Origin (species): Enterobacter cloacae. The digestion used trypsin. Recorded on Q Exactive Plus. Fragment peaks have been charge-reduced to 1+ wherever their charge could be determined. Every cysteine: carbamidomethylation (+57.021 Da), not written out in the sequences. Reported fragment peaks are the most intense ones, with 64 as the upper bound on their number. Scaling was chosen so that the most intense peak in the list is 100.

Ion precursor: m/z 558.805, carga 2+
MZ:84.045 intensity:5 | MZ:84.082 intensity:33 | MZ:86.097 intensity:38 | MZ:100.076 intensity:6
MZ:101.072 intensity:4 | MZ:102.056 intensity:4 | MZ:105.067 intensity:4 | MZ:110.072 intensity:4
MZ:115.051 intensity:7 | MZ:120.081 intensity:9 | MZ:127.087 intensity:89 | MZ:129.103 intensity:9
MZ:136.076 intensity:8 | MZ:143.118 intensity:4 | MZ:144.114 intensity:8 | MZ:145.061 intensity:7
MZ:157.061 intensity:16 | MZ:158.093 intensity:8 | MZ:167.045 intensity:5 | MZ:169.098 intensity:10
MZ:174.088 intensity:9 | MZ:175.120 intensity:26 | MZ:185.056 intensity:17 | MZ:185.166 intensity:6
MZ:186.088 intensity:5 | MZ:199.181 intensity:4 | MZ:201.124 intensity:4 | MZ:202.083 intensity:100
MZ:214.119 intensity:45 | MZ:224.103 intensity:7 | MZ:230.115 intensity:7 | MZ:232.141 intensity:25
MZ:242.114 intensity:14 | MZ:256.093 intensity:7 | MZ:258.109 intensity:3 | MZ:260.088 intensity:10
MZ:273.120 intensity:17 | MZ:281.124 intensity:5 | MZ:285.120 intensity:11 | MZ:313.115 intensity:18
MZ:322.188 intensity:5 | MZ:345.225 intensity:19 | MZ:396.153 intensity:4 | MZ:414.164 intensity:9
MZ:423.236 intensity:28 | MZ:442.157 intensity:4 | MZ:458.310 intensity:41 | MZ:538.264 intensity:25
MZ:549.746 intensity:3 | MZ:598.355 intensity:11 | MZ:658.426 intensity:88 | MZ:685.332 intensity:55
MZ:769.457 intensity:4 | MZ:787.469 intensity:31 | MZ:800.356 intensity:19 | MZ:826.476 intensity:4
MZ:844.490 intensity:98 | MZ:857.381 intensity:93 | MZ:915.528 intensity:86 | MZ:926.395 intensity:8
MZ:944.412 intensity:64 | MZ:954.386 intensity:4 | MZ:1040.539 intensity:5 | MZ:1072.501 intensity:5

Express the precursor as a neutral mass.
It is 1115.595 Da, since (m/z − 1.00728) × 2 gives that value.

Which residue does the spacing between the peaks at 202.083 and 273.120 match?
It works out to 71.037, which fits alanine (A) (residue mass 71.037).

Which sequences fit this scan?
1. SNAGETVLLGR [99%]

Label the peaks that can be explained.
84.05 imm(E-H2O)
86.10 imm(L/I)
102.06 imm(E)
158.09 y1-NH3
174.09 a2
175.12 y1
185.06 b2-NH3
186.09 internal-NA
201.12 internal-TV
202.08 b2
232.14 y2
256.09 b3-NH3
258.11 internal-AGE
273.12 b3
313.12 b4-NH3
345.23 y3
442.16 b5-NH3
458.31 y4
658.43 y6
769.46 y7-H2O
787.47 y7
826.48 y8-H2O
844.49 y8
915.53 y9